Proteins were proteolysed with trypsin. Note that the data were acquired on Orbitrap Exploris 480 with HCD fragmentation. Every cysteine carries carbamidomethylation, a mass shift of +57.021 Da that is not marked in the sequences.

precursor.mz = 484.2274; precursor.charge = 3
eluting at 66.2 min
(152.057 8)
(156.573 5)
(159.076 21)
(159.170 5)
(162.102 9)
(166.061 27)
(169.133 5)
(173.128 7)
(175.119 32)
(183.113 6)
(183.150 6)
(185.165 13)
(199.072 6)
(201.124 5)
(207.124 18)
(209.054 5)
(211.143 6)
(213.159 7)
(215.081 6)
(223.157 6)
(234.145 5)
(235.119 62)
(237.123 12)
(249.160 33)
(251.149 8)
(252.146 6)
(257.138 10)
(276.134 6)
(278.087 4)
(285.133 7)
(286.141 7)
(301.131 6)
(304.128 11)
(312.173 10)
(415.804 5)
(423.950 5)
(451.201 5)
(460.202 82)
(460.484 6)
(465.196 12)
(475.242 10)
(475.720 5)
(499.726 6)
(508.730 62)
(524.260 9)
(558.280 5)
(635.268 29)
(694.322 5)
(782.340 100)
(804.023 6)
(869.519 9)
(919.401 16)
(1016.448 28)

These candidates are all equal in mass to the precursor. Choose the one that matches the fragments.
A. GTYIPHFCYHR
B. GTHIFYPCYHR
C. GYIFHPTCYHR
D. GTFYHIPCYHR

Selected: A, GTYIPHFCYHR. Matched b and y ion counts: 10 for A, 5 for B, 4 for C and 5 for D.

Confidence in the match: 0.99
Ion assignments: 782.34 y5; 460.20 y6^2; 508.73 y7^2; 235.12 int(PH); 175.12 y1; 635.27 y4; 1016.45 y7; 159.08 b2; 207.12 int(PH-28); 919.40 y6; 304.13 b3-18; 257.14 int(HF-28); 312.17 y2; 475.24 y3; 285.13 int(HF); 183.15 int(IP-28); 211.14 int(IP); 301.13 int(YH)